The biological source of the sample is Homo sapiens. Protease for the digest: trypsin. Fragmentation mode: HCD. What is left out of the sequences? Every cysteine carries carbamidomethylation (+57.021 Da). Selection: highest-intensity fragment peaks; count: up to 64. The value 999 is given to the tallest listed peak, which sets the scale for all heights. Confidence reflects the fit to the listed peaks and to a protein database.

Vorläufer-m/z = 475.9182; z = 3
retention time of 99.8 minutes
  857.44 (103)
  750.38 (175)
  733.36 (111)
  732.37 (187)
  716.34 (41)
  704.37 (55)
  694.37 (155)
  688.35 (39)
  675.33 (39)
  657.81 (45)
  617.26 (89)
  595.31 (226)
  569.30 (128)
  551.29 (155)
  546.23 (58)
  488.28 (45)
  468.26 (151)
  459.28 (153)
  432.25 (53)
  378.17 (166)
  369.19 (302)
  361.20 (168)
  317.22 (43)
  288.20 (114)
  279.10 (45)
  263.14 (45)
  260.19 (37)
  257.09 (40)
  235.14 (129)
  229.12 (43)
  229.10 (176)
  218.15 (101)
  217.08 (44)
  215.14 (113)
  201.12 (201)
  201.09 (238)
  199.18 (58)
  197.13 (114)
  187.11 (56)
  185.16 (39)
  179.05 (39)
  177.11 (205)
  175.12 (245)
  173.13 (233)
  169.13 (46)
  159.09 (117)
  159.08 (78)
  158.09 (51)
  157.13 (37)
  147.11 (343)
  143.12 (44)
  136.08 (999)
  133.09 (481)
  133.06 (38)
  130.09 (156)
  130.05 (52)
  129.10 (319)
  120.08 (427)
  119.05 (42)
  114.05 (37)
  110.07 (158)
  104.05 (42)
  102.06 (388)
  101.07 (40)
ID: RPDVTYVYDVAK (99%)
Modified residues: none; Formula: C65H100N16O20; Calculated monoisotopic mass: 1424.7300 Da; Intensity explained: 43%; Backbone bonds with an ion: 9 of 11; Source protein: Serine/threonine-protein kinase Nek7 (NEK7, Q8TDX7); Protein's organism: Homo sapiens; Measured neutral mass: 1424.733 Da; Order not fixed by the main ion series: R1-D3
Fragment matches: 136.08 -> imm Y, 147.11 -> y1, 129.10 -> y1-H2O, 369.19 -> b3, 595.31 -> y5, 201.12 -> y2-NH3, 732.37 -> b6, 378.17 -> int(VYD), 130.09 -> y1-NH3, 551.29 -> b5-H2O, 694.37 -> y6, 468.26 -> b4, 569.30 -> b5, 857.44 -> y7, 218.15 -> y2, 432.25 -> y4, 317.22 -> y3, 675.33 -> int(PDVTYV)